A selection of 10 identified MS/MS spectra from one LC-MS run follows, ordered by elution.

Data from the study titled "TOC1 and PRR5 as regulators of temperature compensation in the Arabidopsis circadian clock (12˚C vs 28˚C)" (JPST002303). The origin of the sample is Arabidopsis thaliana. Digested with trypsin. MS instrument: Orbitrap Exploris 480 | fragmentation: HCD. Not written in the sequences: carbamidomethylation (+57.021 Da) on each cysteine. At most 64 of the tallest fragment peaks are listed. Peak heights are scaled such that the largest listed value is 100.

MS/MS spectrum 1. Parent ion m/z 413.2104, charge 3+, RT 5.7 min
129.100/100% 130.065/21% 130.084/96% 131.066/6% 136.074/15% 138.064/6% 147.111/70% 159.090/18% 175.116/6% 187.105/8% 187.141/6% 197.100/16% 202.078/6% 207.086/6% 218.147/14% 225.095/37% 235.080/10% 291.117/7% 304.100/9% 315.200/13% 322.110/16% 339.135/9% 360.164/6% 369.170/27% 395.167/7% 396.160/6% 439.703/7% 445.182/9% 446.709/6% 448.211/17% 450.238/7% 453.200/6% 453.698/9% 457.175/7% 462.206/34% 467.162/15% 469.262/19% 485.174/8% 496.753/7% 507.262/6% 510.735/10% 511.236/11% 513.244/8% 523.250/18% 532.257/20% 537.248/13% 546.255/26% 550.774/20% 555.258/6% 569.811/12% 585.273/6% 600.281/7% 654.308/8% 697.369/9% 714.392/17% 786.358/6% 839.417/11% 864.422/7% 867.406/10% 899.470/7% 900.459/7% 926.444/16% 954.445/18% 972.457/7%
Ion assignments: 129.100 is y1-18, 130.084 is y1-17, 147.111 is y1, 159.090 is imm. W, 197.100 is a2, 202.078 is internal SN, 207.086 is b2-18, 218.147 is y2, 225.095 is b2, 291.117 is b6^2+, 315.200 is y3, 322.110 is b3-17, 339.135 is b3, 360.164 is b7-18^2+, 369.170 is b7^2+, 396.160 is b4, 450.238 is y8^2+, 453.200 is b8-18^2+, 453.698 is b8-17^2+, 462.206 is b8^2+, 507.262 is y9^2+, 510.735 is b9^2+, 511.236 is b9^2+ 13C, 537.248 is b10-18^2+, 546.255 is b10^2+, 550.774 is y10^2+, 697.369 is y6-17, 714.392 is y6, 899.470 is y8
Match: HSNGQGRWPAK (near certain, 99%)
Elemental formula: C53H80N20O15 | Mass error: -1.5 ppm | Measured neutral mass: 1236.609 Da

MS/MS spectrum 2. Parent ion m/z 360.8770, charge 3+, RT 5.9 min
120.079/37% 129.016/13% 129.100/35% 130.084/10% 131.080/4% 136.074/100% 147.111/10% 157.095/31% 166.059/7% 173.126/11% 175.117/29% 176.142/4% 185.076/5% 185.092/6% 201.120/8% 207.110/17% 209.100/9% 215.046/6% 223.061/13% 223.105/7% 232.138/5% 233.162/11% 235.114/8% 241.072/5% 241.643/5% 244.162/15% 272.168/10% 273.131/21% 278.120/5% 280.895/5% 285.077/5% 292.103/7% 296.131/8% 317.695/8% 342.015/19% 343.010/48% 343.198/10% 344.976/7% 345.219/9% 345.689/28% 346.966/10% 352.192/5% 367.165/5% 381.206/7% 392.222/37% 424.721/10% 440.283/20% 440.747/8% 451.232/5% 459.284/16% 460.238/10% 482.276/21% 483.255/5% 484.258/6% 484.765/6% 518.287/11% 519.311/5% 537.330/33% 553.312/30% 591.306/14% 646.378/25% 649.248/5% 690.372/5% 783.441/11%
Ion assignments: 173.126 is a2, 175.117 is y1, 201.120 is b2, 392.222 is y6^2+, 440.747 is y7^2+, 484.258 is y8^2+, 518.287 is y4, 646.378 is y5, 783.441 is y6
Match: ISPHKETIR (near certain, 98%)
Elemental formula: C47H81N15O14 | Mass error: +0.4 ppm | Measured neutral mass: 1079.609 Da
Likely also present: YASAHAHLGR (3+, m/z 361.52): 232.138 is y2, 345.219 is y3, 482.276 is y4, 553.312 is y5, 690.372 is y6

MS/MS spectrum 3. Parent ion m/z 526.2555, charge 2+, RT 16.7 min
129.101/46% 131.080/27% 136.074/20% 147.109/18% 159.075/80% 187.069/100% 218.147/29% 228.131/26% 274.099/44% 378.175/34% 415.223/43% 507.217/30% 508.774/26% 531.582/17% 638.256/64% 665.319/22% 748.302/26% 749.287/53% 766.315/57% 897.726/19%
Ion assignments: 129.101 is y1-18, 131.080 is a2, 136.074 is imm. Y, 159.075 is b2, 274.099 is b3, 415.223 is y4, 665.319 is y6
Match: TGDIYSPGNK (very likely, 90%)
Elemental formula: C45H70N12O17 | Mass error: -1.7 ppm | Measured neutral mass: 1050.496 Da

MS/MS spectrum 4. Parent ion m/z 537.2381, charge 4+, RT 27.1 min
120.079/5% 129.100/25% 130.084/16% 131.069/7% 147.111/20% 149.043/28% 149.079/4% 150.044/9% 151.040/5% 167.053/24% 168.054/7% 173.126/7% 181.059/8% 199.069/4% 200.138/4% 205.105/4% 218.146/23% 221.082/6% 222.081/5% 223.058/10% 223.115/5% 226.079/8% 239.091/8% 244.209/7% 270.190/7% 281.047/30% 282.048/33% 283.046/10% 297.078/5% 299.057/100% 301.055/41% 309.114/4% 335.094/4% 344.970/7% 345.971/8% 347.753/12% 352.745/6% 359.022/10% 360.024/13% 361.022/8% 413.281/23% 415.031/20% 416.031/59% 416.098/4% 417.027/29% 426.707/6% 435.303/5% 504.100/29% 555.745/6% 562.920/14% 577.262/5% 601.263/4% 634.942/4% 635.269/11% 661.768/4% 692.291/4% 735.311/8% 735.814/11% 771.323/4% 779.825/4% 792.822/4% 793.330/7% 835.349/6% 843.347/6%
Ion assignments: 120.079 is imm. F, 129.100 is y1-18, 130.084 is y1-17, 147.111 is y1, 200.138 is y2-18, 218.146 is y2, 226.079 is b2-18, 426.707 is y7^2+, 555.745 is y9^2+, 562.920 is y14^3+, 601.263 is y15^3+, 634.942 is y16^3+, 692.291 is y12^2+
Match: ENTDFRGTDEEYRDAEAK (very likely, 90%)
Elemental formula: C88H132N26O37 | Mass error: -0.6 ppm | Measured neutral mass: 2144.923 Da

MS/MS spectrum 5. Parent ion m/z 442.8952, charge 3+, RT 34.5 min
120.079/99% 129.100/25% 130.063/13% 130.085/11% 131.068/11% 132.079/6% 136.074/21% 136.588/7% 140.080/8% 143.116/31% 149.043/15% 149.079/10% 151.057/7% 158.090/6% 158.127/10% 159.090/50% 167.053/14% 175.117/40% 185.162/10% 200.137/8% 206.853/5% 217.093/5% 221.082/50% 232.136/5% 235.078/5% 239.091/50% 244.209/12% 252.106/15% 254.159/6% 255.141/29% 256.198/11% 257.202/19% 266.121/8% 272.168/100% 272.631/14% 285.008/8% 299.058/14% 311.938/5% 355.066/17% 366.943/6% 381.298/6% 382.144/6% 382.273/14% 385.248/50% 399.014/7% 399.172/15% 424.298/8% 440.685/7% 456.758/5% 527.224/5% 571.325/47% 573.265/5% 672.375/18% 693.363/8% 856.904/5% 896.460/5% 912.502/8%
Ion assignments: 120.079 is imm. F, 136.588 is y2^2+, 158.090 is y1-17, 159.090 is imm. W, 175.117 is y1, 252.106 is internal NH, 254.159 is y2-18, 255.141 is y2-17, 266.121 is internal HQ, 272.168 is y2, 382.144 is b3-17, 385.248 is y3, 399.172 is b3, 527.224 is b4, 571.325 is y4, 672.375 is y5
Match: FNHQQTWIPR (near certain, 99%)
Elemental formula: C61H87N19O15 | Mass error: +0.7 ppm | Measured neutral mass: 1325.664 Da

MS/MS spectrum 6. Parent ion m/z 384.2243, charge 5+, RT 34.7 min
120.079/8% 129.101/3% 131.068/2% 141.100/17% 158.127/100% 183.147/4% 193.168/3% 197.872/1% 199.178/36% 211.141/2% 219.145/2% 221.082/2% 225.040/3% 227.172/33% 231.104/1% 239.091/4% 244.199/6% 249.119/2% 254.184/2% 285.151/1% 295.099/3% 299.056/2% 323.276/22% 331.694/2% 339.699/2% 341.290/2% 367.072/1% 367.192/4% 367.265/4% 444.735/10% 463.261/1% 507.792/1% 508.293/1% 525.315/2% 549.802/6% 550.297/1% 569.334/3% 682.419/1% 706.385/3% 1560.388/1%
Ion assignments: 199.178 is a2, 227.172 is b2, 331.694 is y5^2+, 444.735 is y7^2+, 508.293 is y4-17, 525.315 is y4, 549.802 is y9^2+, 682.419 is b6
Match: IIRVEAHPIPEHPRPR (very likely, 90%)
Elemental formula: C86H141N29O21 | Mass error: -0.3 ppm | Measured neutral mass: 1916.085 Da

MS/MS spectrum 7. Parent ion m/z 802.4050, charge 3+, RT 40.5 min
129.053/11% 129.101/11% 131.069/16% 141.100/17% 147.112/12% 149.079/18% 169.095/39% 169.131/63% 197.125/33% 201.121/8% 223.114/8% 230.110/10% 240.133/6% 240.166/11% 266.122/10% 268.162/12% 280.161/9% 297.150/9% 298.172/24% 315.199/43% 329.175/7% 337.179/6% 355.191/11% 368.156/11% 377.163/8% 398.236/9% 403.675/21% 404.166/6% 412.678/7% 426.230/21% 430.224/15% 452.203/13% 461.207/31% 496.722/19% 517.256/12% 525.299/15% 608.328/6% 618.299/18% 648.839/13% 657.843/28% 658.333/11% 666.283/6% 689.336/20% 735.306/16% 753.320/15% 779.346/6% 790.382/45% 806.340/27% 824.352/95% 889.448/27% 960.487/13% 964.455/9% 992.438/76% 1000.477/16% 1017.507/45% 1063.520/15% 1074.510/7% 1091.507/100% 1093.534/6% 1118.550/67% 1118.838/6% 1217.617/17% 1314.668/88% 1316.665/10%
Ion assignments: 129.101 is y1-18, 141.100 is internal AP-28, 147.112 is y1, 169.095 is internal AP, 169.131 is internal VP-28, 197.125 is internal VP, 201.121 is y2-17, 230.110 is internal TGA, 240.133 is internal APA, 266.122 is b2, 268.162 is internal PAV, 298.172 is y3-17, 315.199 is y3, 329.175 is internal VTGA, 355.191 is internal PVTG, 368.156 is b7-18^2+, 377.163 is b7^2+, 403.675 is b8-18^2+, 404.166 is b8-17^2+, 412.678 is b8^2+, 426.230 is internal PVTGA, 430.224 is y4, 452.203 is b9-18^2+, 461.207 is b9^2+, 496.722 is b10^2+, 517.256 is y5, 525.299 is internal PVTGAV, 618.299 is y6, 648.839 is y14-18^2+, 657.843 is y14^2+, 666.283 is b6, 689.336 is y7, 735.306 is b7-18, 753.320 is b7, 790.382 is y8, 806.340 is b8-18, 824.352 is b8, 889.448 is y9, 960.487 is y10, 992.438 is b10, 1000.477 is y11-17, 1017.507 is y11, 1063.520 is a11, 1091.507 is b11, 1118.550 is y12, 1217.617 is y13, 1314.668 is y14
Match: HQQQSGSAPAVPVTGAVTATSDPAK (near certain, 99%)
Elemental formula: C101H165N31O37 | Mass error: -2.1 ppm | Measured neutral mass: 2404.193 Da

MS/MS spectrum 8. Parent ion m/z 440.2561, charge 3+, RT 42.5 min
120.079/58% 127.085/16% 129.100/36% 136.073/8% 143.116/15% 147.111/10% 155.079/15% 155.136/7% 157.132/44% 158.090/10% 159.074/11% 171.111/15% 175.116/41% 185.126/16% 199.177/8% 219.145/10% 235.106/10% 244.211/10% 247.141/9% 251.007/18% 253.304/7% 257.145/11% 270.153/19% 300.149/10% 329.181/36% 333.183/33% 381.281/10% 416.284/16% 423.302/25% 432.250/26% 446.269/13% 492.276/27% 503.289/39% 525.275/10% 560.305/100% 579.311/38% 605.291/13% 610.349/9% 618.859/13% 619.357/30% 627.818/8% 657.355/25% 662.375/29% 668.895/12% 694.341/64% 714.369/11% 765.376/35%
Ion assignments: 136.073 is imm. Y, 158.090 is y1-17, 175.116 is y1, 329.181 is y7^2+, 333.183 is y3, 446.269 is y4, 492.276 is b4, 503.289 is y5, 560.305 is y6, 657.355 is y7, 662.375 is b6, 714.369 is y8
Match: KLSYLGPGGLTGR (near certain, 99%)
Elemental formula: C59H99N17O17 | Mass error: +4.5 ppm | Measured neutral mass: 1317.746 Da
Likely also present: LADFGLSR (2+, m/z 439.74): 185.126 is b2, 300.149 is b3, 432.250 is y4, 579.311 is y5, 694.341 is y6, 765.376 is y7

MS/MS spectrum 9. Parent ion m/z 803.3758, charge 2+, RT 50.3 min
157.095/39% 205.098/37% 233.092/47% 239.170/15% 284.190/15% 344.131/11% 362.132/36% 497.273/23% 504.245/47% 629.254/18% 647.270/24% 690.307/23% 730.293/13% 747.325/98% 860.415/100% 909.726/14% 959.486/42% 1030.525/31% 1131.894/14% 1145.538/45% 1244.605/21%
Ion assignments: 205.098 is a2, 233.092 is b2, 284.190 is internal AVI, 362.132 is b3, 504.245 is y5, 629.254 is b6-18, 647.270 is b6, 690.307 is y7, 730.293 is y8-17, 747.325 is y8, 860.415 is y9, 959.486 is y10, 1030.525 is y11, 1145.538 is y12, 1244.605 is y13
Match: TMEVDAVIGADGANSR (very likely, 90%)
Elemental formula: C64H108N20O26S | Mass error: -5.8 ppm | Measured neutral mass: 1604.737 Da

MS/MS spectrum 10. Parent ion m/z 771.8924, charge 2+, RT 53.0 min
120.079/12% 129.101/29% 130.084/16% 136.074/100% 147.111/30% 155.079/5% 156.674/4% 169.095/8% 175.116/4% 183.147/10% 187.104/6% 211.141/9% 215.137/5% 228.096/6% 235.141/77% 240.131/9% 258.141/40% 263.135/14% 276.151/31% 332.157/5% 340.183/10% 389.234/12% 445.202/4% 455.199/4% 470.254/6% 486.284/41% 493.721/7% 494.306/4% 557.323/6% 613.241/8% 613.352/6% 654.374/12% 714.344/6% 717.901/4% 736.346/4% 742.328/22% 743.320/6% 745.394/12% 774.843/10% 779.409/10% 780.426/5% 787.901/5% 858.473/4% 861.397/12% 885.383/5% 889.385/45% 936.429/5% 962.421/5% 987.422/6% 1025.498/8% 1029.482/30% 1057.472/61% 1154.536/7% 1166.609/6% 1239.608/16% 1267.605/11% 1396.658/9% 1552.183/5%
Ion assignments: 120.079 is imm. F, 129.101 is y1-18, 130.084 is y1-17, 136.074 is imm. Y, 147.111 is y1, 258.141 is y2-18, 276.151 is y2, 389.234 is y3, 1025.498 is b8, 1154.536 is b9, 1267.605 is y10, 1396.658 is b11
Match: KFSIWAYEELEK (very likely, 90%)
Elemental formula: C74H107N15O21 | Mass error: -4.1 ppm | Measured neutral mass: 1541.770 Da